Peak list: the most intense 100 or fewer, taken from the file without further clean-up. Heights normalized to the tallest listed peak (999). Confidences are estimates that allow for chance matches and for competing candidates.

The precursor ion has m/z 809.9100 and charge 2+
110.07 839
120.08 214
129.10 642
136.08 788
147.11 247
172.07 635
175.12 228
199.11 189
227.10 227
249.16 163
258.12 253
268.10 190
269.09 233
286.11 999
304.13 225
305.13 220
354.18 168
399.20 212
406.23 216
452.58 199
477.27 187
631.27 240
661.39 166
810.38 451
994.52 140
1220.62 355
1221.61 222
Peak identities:
120.08  imm(F)
129.10  y1-H2O
147.11  y1
172.07  b2
199.11  int PE-CO
227.10  int PE
258.12  a3
268.10  b3-H2O
269.09  b3-NH3
286.11  b3
399.20  b4
406.23  y4
477.27  y5
631.27  int PEFGEA
661.39  y7
994.52  y10
1220.62  y12
Possible identities: {"NGNLPEFGEAIATASK": 0.99}
Theoretical neutral mass: 1617.7999 Da
Error: +3.5 ppm
Share of listed intensity explained: 60%
Backbone bonds with an ion: 8 of 15
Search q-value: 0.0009
Protein match: Talin 1 (TLN1, A0A9L0T6A2)
Position in protein: 1416-1431
Precursor neutral mass: 1617.805 Da
Stretches of unproven order: N1-G2, P5-E6, F7-E9, A10-I11, T13-S15

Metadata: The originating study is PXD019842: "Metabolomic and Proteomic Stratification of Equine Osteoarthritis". The origin of the sample is Equus caballus. The protein sample was treated with trypsin for digestion. Source instrument: Q Exactive.